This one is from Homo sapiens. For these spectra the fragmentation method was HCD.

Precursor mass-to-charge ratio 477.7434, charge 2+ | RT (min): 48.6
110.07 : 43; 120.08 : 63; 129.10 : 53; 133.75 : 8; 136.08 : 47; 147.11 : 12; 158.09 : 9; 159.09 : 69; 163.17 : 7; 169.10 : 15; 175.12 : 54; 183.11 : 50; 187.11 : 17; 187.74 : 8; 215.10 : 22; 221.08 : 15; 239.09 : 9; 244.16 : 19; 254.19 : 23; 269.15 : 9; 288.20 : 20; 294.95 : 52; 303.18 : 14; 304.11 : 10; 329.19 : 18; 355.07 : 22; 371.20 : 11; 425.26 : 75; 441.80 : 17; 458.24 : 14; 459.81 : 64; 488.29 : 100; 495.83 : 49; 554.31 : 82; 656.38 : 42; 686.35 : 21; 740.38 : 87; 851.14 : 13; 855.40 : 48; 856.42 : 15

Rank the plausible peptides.
VDWEHIR (prob. 0.99)

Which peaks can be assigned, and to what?
175.12,y1
288.20,y2
425.26,y3
554.31,y4
740.38,y5
855.40,y6
215.10,b2
158.09,y1-17
187.11,a2
110.07,immonium H
159.09,immonium W

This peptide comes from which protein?
Serine/threonine-protein kinase 38 (STK38, Q15208), residues 385 to 391; number of other genes with the same peptide: 1.

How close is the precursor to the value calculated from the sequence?
We calculate m/z 477.7432, so the error is +0.3 ppm.

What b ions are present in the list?
b2.

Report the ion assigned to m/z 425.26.
That's y3 at m/z 425.26, in other words the last 3 residues (HIR), charge 1+.